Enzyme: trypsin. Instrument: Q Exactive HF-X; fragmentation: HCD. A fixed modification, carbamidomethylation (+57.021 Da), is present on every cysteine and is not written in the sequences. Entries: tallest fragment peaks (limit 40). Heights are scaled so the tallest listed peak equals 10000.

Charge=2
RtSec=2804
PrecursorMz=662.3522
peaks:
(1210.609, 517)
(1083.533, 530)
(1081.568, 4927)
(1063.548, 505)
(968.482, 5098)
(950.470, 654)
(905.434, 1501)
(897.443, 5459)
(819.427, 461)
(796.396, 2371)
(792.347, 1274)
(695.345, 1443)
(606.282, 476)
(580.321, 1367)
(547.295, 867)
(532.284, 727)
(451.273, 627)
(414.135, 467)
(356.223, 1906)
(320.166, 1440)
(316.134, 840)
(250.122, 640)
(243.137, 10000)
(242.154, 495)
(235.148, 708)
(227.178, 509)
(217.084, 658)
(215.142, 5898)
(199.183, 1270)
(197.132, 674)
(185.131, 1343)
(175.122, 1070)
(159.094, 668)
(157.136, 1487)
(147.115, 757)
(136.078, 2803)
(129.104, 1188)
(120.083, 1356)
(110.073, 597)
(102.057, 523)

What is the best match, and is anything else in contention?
{"LELATTDEYIR": "very strong, 99%"}

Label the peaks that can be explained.
102.06 → immonium E
136.08 → immonium Y
157.14 → internal LA-CO
175.12 → y1+
185.13 → internal LA
215.14 → a2+
217.08 → internal TD
243.14 → b2+
356.22 → b3+
451.27 → y3+
532.28 → y9-H2O++
580.32 → y4+
695.35 → y5+
796.40 → y6+
897.44 → y7+
950.47 → y8-H2O+
968.48 → y8+
1063.55 → y9-H2O+
1081.57 → y9+
1210.61 → y10+

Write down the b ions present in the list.
b2 and b3.

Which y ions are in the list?
y1, y3, y4, y5, y6, y7, y8, y9 and y10.